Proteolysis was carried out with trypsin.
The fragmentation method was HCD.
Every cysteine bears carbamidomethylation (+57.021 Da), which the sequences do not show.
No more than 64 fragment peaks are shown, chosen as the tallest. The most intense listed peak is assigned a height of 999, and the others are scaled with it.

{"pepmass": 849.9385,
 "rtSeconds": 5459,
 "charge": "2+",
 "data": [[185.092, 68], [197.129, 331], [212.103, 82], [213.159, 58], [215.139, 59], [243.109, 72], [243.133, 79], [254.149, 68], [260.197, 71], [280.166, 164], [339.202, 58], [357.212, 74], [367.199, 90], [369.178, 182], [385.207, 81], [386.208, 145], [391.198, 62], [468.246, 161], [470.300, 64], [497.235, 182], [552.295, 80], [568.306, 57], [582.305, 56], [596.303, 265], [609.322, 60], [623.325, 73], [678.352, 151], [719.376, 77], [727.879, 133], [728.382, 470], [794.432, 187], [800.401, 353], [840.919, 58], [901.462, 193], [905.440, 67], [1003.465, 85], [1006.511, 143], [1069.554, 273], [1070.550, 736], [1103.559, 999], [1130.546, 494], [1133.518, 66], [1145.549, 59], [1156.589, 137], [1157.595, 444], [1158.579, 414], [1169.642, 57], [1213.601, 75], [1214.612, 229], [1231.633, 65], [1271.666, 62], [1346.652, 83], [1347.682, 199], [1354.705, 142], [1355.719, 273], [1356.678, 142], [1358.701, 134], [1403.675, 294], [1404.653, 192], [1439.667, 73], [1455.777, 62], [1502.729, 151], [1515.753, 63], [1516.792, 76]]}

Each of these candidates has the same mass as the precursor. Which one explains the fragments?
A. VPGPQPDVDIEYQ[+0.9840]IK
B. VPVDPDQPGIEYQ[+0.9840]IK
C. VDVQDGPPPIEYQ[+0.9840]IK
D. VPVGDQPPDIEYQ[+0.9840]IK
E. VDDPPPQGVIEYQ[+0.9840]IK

Answer: D

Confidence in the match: secure
Assigned peaks:
* 197.129 = b2
* 254.149 = internal PVG
* 260.197 = y2
* 369.178 = internal PVGD
* 468.246 = b5
* 497.235 = internal PVGDQ
* 552.295 = y4
* 568.306 = a6
* 596.303 = b6
* 794.432 = y6
* 800.401 = y14(2+)
* 840.919 = p-18(2+)
* 905.440 = b9
* 1006.511 = y8
* 1103.559 = y9
* 1130.546 = b11-17
* 1213.601 = y10-18
* 1214.612 = y10-17
* 1231.633 = y10
* 1346.652 = y11
* 1403.675 = y12
* 1439.667 = b13
* 1502.729 = y13